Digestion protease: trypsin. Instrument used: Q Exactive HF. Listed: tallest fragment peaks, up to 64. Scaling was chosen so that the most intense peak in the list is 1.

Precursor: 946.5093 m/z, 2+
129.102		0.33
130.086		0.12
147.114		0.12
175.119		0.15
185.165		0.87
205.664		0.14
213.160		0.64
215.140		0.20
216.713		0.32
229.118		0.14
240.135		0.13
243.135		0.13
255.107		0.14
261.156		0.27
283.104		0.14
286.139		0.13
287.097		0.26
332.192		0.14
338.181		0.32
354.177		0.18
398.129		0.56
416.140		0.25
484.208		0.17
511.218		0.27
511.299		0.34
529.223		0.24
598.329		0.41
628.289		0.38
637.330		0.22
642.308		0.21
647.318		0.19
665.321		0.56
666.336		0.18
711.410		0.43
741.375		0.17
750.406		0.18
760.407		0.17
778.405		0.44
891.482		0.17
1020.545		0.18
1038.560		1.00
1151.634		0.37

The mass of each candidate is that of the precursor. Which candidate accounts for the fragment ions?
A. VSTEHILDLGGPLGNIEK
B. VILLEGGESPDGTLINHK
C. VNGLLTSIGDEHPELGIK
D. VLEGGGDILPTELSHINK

The answer is D, VLEGGGDILPTELSHINK.

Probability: 99%
Ions assigned: {"129.10": "y1-H2O", "130.09": "y1-NH3", "147.11": "y1", "185.17": "a2", "213.16": "b2", "215.14": "int. LE-CO", "229.12": "int. DI", "243.14": "int. LE", "261.16": "y2", "286.14": "int. GDI", "287.10": "int. GGGD", "338.18": "int. LSH", "511.30": "y4", "598.33": "y5", "628.29": "b7", "665.32": "int. PTELSH", "711.41": "y6", "741.38": "b8", "1020.55": "y9-H2O", "1038.56": "y9", "1151.63": "y10"}